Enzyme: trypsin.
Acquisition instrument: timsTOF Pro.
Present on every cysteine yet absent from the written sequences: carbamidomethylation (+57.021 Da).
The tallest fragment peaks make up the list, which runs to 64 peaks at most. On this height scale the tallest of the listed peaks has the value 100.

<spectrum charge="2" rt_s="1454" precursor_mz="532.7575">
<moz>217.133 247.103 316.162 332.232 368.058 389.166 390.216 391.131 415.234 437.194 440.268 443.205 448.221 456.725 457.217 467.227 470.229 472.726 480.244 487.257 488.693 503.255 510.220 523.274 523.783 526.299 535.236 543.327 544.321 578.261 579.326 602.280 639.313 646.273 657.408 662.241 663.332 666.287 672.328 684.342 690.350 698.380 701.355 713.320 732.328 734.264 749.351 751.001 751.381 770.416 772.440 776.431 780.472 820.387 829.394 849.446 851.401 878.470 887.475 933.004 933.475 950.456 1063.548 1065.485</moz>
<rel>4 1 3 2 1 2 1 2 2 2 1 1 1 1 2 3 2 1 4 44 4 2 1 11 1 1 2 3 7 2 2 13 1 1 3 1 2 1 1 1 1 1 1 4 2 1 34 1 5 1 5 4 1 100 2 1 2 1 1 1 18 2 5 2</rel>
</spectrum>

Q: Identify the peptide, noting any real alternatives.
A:
- MLAFDPSQR - near certain

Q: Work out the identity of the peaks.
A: 217.133 -> a2 | 316.162 -> b3 | 470.229 -> y4-NH3 | 487.257 -> y4 | 578.261 -> b5 | 602.280 -> y5 | 732.328 -> y6-NH3 | 749.351 -> y6 | 820.387 -> y7 | 933.475 -> y8

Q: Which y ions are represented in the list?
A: y4, y5, y6, y7 and y8.

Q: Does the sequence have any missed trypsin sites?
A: No.